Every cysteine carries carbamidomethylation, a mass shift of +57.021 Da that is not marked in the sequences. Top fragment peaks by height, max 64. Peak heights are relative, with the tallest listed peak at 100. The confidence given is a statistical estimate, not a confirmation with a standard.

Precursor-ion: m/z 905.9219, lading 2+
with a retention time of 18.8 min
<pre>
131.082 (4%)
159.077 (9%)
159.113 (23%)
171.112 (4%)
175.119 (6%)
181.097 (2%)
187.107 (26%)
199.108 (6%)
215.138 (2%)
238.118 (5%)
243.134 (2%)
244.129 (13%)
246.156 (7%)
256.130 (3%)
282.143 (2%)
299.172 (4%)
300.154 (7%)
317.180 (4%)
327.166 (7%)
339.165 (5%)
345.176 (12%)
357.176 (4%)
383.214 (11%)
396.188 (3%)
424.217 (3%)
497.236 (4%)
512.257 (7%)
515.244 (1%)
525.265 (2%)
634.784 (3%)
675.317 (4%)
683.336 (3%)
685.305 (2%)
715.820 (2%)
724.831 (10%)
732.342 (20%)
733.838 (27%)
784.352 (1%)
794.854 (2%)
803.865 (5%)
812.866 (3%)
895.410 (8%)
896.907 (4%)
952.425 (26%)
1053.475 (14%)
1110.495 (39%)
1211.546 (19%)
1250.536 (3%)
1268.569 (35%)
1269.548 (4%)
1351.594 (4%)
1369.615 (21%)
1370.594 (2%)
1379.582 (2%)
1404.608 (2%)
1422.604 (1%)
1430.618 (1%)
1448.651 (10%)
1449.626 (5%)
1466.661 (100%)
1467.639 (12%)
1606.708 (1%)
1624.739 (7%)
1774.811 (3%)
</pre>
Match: SVGTPTGTGTGYGYEHAR
ID confidence: 0.99
Other contenders: none
Mods: none
Theoretical neutral mass: 1809.8282 Da
Error: +0.6 ppm
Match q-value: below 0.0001
From protein: Attractin/MKLN-like beta-propeller domain-containing protein (SMACR_08932, A0A8S8ZS68)
Protein's organism: Sordaria macrospora
Residues the ladder does not order: S1-V2
Fragment ions: 1466.661 y14, 1110.495 y10, 1268.569 y12, 733.838 y14^2, 952.425 y8, 187.107 b2, 159.113 a2, 1369.615 y13, 732.342 y6, 1211.546 y11, 1053.475 y9, 244.129 b3, 345.176 b4, 383.214 y3, 1448.651 y14-18, 724.831 y14-18^2, 159.077 internal-GT, 895.410 y7, 246.156 y2, 1624.739 y16, 327.166 b4-18, 512.257 y4, 300.154 internal-TPT, 199.108 internal-TP, 175.119 y1, 238.118 internal-GTP-18, 803.865 y16-18^2, 1449.626 y14-17, 357.176 internal-GTPT, 171.112 internal-TP-28, 317.180 a4, 896.907 precursor-18^2, 131.082 internal-GT-28, 1351.594 y13-18, 675.317 y5, 634.784 y12^2, 256.130 internal-GTP, 812.866 y16^2, 683.336 b8-18, 424.217 b5-18, 525.265 b6-18, 685.305 y13^2, 181.097 internal-TP-18, 282.143 internal-TPT-18, 784.352 y15^2, 515.244 internal-PTGTGT, 1606.708 y16-18

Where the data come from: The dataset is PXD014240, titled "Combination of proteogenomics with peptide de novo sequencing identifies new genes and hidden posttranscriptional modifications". Derived from Sordaria macrospora. Sample conditions: strain: R19027 (wild type); genotype: wild type; genome: PRJNA391581; material: mycelium; time: 7 days; medium: BMM liquid medium; method: trypsin digestion, pH 8. The digesting enzyme was trypsin.